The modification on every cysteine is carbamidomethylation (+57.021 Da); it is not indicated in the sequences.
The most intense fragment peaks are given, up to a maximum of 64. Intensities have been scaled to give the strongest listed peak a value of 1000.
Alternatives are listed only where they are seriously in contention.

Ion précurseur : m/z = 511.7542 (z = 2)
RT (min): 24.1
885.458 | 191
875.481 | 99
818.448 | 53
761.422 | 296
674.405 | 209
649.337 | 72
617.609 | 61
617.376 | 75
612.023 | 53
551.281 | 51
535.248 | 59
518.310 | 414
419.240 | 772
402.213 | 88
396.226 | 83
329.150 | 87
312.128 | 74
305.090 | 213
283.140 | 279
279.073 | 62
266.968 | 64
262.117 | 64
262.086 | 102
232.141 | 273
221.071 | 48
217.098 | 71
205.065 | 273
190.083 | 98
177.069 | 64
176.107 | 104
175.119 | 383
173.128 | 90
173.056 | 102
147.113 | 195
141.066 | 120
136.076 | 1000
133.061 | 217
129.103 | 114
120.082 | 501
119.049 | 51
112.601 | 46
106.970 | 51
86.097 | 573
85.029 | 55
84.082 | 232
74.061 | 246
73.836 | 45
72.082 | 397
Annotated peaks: 175.119 y_1 +R, 419.240 y_3 +PF, 518.310 y_4 +V, 617.376 y_5 +V, 674.405 y_6 +G, 761.422 y_7 +S, 818.448 y_8 +G, 875.481 y_9 +G, 205.065 b_2 +M(ox)G, 262.086 b_3 +G, 402.213 y_3-NH3, 141.066 b_2-CH4SO, 177.069 a_2, 72.082 immonium V, 120.082 immonium F
Likeliest peptide: M(ox)GGSGVVPFR
Estimated confidence: 90%
Next best: n/a
Molecular formula: C44H71N13O13S
Calculated monoisotopic mass: 1021.5015 Da
Cleavages seen: 8 of 9
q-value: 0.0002
Observed mass: 1021.494 Da

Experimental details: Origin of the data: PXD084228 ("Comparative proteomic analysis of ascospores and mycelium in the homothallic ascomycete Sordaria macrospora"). Source organism: Sordaria macrospora. Experimental condition: genotype: wild type; medium: SWG medium. The peptides come from proteins digested with trypsin. Fragmentation was carried out by HCD, with Q Exactive HF as the instrument.